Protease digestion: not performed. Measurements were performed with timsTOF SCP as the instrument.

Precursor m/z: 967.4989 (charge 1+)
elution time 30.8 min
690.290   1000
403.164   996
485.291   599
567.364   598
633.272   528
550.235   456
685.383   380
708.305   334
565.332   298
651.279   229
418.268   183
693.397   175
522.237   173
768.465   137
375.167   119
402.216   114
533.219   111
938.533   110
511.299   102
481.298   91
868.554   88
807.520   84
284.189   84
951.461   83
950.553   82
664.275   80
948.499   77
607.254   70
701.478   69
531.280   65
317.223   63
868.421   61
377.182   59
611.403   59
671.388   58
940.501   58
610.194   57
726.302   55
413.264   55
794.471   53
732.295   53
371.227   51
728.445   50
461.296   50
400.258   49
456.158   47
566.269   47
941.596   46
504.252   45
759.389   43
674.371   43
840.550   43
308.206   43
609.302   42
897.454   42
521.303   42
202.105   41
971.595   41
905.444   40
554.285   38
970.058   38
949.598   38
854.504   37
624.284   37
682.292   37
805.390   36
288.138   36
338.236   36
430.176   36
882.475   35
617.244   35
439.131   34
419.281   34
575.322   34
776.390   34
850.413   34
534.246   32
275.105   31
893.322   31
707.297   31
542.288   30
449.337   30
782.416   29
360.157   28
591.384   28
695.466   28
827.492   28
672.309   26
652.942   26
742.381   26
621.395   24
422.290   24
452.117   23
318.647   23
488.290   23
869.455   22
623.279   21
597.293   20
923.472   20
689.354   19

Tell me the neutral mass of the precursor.
The neutral mass is 966.492 Da, from (m/z − 1.00728) × 1.

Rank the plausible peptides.
[-17.0265]-QYQFTGIK [0.99]

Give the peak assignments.
- 275.105: b2
- 317.223: y3
- 375.167: a3
- 377.182: int. QFT
- 400.258: y4-H2O
- 403.164: b3
- 418.268: y4
- 522.237: a4
- 550.235: b4
- 565.332: y5
- 623.279: a5
- 633.272: b5-H2O
- 651.279: b5
- 690.290: b6-H2O
- 693.397: y6
- 708.305: b6

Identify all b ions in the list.
b2, b3, b4, b5 and b6.

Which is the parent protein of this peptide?
ATP synthase F(0) complex subunit k, mitochondrial (ATP5MK, Q96IX5), residues 9 to 16.

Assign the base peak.
The peak at m/z 690.290 is the ion b6-H2O, which here means the first 6 residues (QYQFTG), charge 1+ after loss of water.